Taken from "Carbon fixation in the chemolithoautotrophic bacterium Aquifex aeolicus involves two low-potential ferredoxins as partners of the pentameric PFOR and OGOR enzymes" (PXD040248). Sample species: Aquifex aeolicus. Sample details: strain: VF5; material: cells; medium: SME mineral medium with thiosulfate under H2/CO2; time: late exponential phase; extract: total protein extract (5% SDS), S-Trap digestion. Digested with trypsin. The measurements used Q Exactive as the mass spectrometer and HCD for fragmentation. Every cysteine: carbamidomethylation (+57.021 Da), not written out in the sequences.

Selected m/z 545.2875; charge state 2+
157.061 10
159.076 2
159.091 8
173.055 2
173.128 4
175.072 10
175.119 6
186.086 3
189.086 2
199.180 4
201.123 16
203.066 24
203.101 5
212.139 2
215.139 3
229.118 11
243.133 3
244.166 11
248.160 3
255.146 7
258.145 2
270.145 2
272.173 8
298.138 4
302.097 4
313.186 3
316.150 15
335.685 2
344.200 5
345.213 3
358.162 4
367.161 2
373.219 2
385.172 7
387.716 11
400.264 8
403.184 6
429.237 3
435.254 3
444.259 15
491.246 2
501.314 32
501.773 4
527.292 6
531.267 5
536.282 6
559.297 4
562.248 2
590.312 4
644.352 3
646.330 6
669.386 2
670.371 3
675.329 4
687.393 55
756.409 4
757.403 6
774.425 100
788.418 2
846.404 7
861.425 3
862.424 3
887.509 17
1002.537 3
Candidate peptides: {"SDLSWTRPK": "very high, 99%"}
Molecular formula: C48H76N14O15 | Precursor error: -0.9 ppm | Matched intensity: 76% | Source protein: Small ribosomal subunit protein bS1 (rpsA, O67462) | Organism: Aquifex aeolicus | Order not fixed by the main ion series: P8-K9
Matched peaks: {"159.091": "imm. W", "173.128": "internal-LS-CO", "175.072": "a_2", "201.123": "internal-LS", "203.066": "b_2", "229.118": "internal-DL", "244.166": "y_2", "298.138": "b_3-H2O", "316.150": "b_3", "335.685": "y_5-NH3^2", "344.200": "y_5^2", "385.172": "b_4-H2O", "387.716": "y_6^2", "400.264": "y_3", "403.184": "b_4", "435.254": "y_7-H2O^2", "444.259": "y_7^2", "501.314": "y_4", "501.773": "y_8^2", "531.267": "internal-SWTR", "536.282": "parent-H2O^2", "669.386": "y_5-H2O", "670.371": "y_5-NH3", "687.393": "y_5", "756.409": "y_6-H2O", "757.403": "y_6-NH3", "774.425": "y_6", "846.404": "b_7", "887.509": "y_7", "1002.537": "y_8"}